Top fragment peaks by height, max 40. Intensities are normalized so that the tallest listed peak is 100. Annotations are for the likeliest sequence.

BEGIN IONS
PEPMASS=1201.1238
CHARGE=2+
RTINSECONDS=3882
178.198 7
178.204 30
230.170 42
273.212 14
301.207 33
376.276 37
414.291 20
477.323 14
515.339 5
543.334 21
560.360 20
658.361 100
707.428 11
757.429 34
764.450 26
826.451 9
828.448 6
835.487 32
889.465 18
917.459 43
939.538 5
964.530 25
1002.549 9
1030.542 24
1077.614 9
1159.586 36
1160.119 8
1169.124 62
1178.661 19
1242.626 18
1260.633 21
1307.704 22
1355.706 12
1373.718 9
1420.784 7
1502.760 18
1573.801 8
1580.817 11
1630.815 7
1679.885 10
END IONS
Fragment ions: 376.28: y_1 +K[TMT6plex], 477.32: y_2 +T, 828.45: y_5 +GFM[Oxidation], 301.21: b_1 +[TMT6plex]-A, 414.29: b_2 +L, 543.33: b_3 +E, 658.36: b_4 +D, 757.43: b_5 +V, 917.46: b_6 +C[Carbamidomethyl], 1030.54: b_7 +I, 1159.59: b_8 +E, 1260.63: b_9 +T, 1373.72: b_10 +I, 1502.76: b_11 +E, 1573.80: b_12 +A, 1630.82: b_13 +G, 560.36: y_3-CH4SO, 707.43: y_4-CH4SO, 764.45: y_5-CH4SO, 835.49: y_6-CH4SO, 964.53: y_7-CH4SO, 1077.61: y_8-CH4SO, 1178.66: y_9-CH4SO, 1307.70: y_10-CH4SO, 1420.78: y_11-CH4SO, 1580.82: y_12-CH4SO, 1679.89: y_13-CH4SO, 1242.63: b_9-H2O, 1355.71: b_10-H2O, 273.21: a_1, 515.34: a_3, 889.47: a_6, 1002.55: a_7, 1169.12: precursor-CH4SO++, 230.17: cleaved tag
Best match: [TMT6plex]-ALEDVC[Carbamidomethyl]IETIEAGFM[Oxidation]TK[TMT6plex] - confident
Elemental formula: C99[13C]8H175N21[15N]2O34S2 | Calculated mass: 2400.2322 Da | Share of listed intensity explained: 93% | Backbone bonds with an ion: 15 of 16 | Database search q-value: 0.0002 | Species: Mus musculus | Precursor neutral mass: 2400.233 Da | Order not shown by the fragments: F14-M15

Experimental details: organism=Mus musculus. Recorded for this sample: run type: fraction series; material: liver; genotype: Hlcs floxed; time: 24 h fasted; tmt mix: eGFP-injected control and iCre-injected Hlcs liver knockout; fraction: 2. The peptides result from digestion with trypsin. Instrument and fragmentation method: Orbitrap Fusion Lumos, HCD.